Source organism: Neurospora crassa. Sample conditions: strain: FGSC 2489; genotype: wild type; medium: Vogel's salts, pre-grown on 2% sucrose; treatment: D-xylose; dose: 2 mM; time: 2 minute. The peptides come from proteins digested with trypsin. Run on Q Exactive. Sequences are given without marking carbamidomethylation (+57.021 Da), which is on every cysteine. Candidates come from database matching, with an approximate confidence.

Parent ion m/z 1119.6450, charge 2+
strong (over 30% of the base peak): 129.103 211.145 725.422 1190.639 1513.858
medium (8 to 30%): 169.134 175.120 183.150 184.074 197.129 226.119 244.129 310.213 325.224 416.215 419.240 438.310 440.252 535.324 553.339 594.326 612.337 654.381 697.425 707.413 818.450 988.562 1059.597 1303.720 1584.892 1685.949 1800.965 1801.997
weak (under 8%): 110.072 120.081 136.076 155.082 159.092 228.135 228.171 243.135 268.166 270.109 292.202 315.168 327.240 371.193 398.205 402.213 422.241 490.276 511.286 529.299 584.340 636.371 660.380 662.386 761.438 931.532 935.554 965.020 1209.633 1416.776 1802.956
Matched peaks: 120.081 immonium F; 169.134 internal PV-CO; 175.120 y1; 183.150 a2; 197.129 internal PV; 211.145 b2; 228.135 internal GLG; 228.171 internal VK; 244.129 internal KD; 292.202 b3-H2O; 310.213 b3; 325.224 internal PVK; 402.213 y3-NH3; 416.215 internal KDTA; 419.240 y3; 438.310 b4; 440.252 internal PVKD; 490.276 y4; 535.324 b5-H2O; 553.339 b5; 612.337 internal PVKDTA; 636.371 b6-H2O; 654.381 b6; 660.380 y6; 697.425 a7; 707.413 b7-H2O; 725.422 b7; 761.438 y7; 818.450 y8; 931.532 y9; 935.554 b9; 965.020 y19++; 988.562 y10; 1059.597 y11; 1190.639 y12; 1303.720 y13; 1416.776 y14; 1513.858 y15; 1584.892 y16; 1685.949 y17; 1800.965 y18; 1801.997 b19-H2O
Putative peptide: LPVKDTAPLIMAGLGTGLAPFR
Match confidence: 0.90
Could also be: none
Mods: none | Cleavages seen: 18 of 21 | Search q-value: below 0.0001